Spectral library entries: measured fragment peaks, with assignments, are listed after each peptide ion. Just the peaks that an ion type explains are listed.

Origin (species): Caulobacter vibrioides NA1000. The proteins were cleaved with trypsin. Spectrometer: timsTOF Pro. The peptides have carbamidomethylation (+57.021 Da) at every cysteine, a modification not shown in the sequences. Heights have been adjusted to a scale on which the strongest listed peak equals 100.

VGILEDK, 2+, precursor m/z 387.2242
504.265 [100.0] [y4]
674.374 [82.6] [y6]
373.174 [66.0] [y3-H2O]
391.182 [59.3] [y3]
617.353 [50.1] [y5]
262.141 [39.4] [y2]
244.131 [18.1] [y2-H2O]
284.200 [9.7] [internal GIL]
Chance of being right: 99%

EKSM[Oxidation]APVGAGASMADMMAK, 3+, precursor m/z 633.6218
666.298 [100.0] [y6]
884.366 [71.7] [y8]
797.338 [67.4] [y7]
944.451 [54.6] [b10]
1122.479 [52.5] [y12-H2O]
816.392 [43.2] [b8]
1015.491 [42.6] [b11]
480.230 [37.3] [y4]
595.255 [29.8] [y5]
955.407 [29.6] [y9]
759.372 [27.7] [b7]
642.297 [27.2] [b6-H2O]
545.240 [25.1] [b5-H2O]
1012.431 [15.5] [y10]
1084.513 [14.2] [b12-H2O]
926.435 [10.0] [b10-H2O]
542.235 [9.8] [y11²⁺]
551.765 [8.9] [b12²⁺]
Chance of being right: 99%

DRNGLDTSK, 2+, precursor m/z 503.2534
1005.493 [100.0] [prec]
671.313 [22.1] [b6]
556.283 [10.2] [b5]
859.392 [8.9] [b8]
772.363 [6.4] [b7]
335.190 [6.3] [y3]
443.202 [5.8] [b4]
528.288 [5.6] [a5]
755.347 [5.3] [b7-NH3]
234.144 [4.4] [y2]
620.320 [4.0] [y6]
426.173 [3.4] [b4-NH3]
494.737 [3.2] [prec-NH3²⁺]
255.111 [3.1] [b2-NH3]
386.677 [3.0] [b7²⁺]
Chance of being right: 99%

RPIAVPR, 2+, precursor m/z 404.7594
808.516 [100.0] [prec]
652.416 [50.2] [y6]
442.277 [36.1] [y4]
537.347 [28.4] [b5]
509.354 [24.0] [a5]
520.328 [17.1] [b5-NH3]
555.360 [15.7] [y5]
272.173 [11.5] [y2]
255.146 [10.2] [y2-NH3]
438.276 [7.0] [b4]
410.290 [6.0] [a4]
635.388 [5.9] [y6-NH3]
349.234 [4.5] [b3-H2O]
326.713 [3.4] [y6²⁺]
Chance of being right: 99%